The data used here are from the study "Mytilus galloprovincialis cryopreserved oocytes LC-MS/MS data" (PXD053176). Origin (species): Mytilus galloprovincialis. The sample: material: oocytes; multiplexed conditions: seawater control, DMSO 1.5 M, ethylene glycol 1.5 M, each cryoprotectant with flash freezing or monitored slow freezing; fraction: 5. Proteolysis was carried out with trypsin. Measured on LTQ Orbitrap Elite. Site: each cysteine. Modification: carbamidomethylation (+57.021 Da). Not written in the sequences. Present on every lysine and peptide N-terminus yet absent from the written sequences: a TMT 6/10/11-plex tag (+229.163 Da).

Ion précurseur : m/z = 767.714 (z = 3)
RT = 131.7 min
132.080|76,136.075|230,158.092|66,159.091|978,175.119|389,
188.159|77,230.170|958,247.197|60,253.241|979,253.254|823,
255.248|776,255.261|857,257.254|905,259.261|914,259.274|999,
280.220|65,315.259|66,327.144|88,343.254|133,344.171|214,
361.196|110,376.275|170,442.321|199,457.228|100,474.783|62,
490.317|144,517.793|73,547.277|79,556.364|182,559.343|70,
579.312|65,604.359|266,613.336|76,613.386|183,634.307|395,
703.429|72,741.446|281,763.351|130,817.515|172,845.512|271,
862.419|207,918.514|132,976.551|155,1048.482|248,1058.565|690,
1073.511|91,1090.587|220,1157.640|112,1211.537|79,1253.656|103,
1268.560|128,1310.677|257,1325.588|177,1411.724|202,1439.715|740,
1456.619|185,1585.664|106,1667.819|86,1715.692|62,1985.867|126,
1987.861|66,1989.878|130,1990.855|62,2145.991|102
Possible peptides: {"KEEMGGYGEVESWWR": "99%"}
Modifications: only the fixed ones
Theoretical neutral mass: 2300.1301 Da
Backbone bonds with an ion: 13 of 14
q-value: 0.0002
Measured neutral mass: 2300.120 Da
Peaks accounted for: 175.119 = y1; 361.196 = y2; 547.277 = y3; 634.307 = y4; 763.351 = y5; 862.419 = y6; 1048.482 = y8; 1211.537 = y9; 1268.560 = y10; 1325.588 = y11; 1456.619 = y12; 1585.664 = y13; 845.512 = b3; 976.551 = b4; 1090.587 = b6; 1253.656 = b7; 1310.677 = b8; 1439.715 = b9; 1667.819 = b11; 158.092 = y1-NH3; 344.171 = y2-NH3; 817.515 = a3; 1411.724 = a9; 136.075 = immonium Y; 159.091 = immonium W; 230.170 = tag ion
Probably co-isolated: IVNGQTTDVILTNVNNK/3 at m/z 767.78, with 376.275 = y1; 442.321 = b2; 490.317 = y2; 556.364 = b3; 604.359 = y3; 613.386 = b4; 703.429 = y4; 741.446 = b5; 918.514 = y6; 1058.565 = b8; 1157.640 = b9